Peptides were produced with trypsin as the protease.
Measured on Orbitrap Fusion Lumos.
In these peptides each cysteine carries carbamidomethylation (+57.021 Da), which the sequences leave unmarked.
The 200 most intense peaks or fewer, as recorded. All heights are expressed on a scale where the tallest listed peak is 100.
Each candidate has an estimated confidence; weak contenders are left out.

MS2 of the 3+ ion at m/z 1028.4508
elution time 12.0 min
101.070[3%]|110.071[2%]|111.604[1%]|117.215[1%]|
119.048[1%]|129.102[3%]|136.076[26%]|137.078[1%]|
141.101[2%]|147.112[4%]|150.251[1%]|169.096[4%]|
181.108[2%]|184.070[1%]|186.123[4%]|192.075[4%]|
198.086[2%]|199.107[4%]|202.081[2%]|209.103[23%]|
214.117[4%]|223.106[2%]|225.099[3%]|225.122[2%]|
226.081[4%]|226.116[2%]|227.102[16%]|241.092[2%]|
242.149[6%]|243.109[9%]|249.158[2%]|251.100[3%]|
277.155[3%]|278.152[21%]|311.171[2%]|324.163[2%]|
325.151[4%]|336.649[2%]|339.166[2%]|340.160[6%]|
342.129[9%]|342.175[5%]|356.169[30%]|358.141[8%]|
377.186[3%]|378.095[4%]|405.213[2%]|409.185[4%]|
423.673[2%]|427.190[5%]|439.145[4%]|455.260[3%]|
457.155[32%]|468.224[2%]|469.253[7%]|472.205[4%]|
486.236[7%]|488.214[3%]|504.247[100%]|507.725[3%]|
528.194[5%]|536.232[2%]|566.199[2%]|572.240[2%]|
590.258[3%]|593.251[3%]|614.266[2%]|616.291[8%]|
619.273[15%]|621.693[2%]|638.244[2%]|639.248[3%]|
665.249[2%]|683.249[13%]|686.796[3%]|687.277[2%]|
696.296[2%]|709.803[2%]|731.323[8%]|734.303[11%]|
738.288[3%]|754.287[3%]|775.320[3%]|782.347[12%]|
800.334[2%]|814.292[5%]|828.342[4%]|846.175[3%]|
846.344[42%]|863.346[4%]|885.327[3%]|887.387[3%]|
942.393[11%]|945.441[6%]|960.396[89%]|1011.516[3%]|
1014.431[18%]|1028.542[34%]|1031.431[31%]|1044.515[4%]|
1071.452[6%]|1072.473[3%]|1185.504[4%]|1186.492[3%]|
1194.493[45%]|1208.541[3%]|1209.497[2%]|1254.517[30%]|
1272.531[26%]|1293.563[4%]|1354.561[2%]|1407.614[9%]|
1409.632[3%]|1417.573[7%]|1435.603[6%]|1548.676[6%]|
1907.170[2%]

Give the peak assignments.
m/z 101.07: imm. Q
m/z 110.07: imm. H
m/z 129.10: y1-H2O
m/z 136.08: imm. Y
m/z 137.08: imm. Y isotope
m/z 141.10: internal-PA-CO
m/z 147.11: y1
m/z 169.10: internal-PA
m/z 181.11: a2
m/z 184.07: internal-NS-H2O
m/z 186.12: internal-NV-CO
m/z 199.11: internal-PE-CO
m/z 202.08: internal-NS
m/z 209.10: b2
m/z 214.12: internal-NV
m/z 223.11: internal-SY-CO
m/z 226.12: internal-PAG
m/z 227.10: internal-PE
m/z 242.15: internal-LQ
m/z 243.11: internal-QN
m/z 249.16: internal-YL-CO
m/z 251.10: internal-SY
m/z 277.16: internal-YL
m/z 278.15: y2
m/z 340.16: internal-PAGN
m/z 342.13: internal-PED
m/z 342.18: internal-QNV
m/z 356.17: b3
m/z 358.14: internal-PEM
m/z 378.10: internal-M(ox)DD
m/z 405.21: internal-YLQ
m/z 423.67: b7 2+
m/z 427.19: internal-PAGNS
m/z 455.26: internal-LQNV
m/z 457.16: internal-PEDD
m/z 469.25: b4
m/z 472.21: b8 2+
m/z 486.24: y4-H2O
m/z 504.25: y4
m/z 507.73: b9 2+
m/z 536.23: b10 2+
m/z 590.26: internal-PAGNSY
m/z 593.25: b11 2+
m/z 616.29: b5
m/z 619.27: y5
m/z 683.25: internal-PEDDPE
m/z 731.32: b6
m/z 734.30: y6
m/z 782.35: b7-CH4SO
m/z 828.34: b7-H2O
m/z 846.34: b7
m/z 863.35: y7
m/z 887.39: b16-NH3 2+
m/z 942.39: y8-H2O
m/z 945.44: b17 2+
m/z 960.40: y8
m/z 1014.43: b9
m/z 1031.43: y9
m/z 1071.45: b10
m/z 1185.50: b11
m/z 1194.49: y10
m/z 1254.52: b12-H2O
m/z 1272.53: b12
m/z 1293.56: y11
m/z 1407.61: y12
m/z 1417.57: b13-H2O
m/z 1435.60: b13
m/z 1548.68: b14

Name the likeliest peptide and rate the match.
AHFIM(ox)DDPAGNSYLQNVYAPEDDPEMK 99%

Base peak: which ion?
Ion: y4. m/z: 504.247. Corresponds to the last 4 residues (PEMK), charge 1+.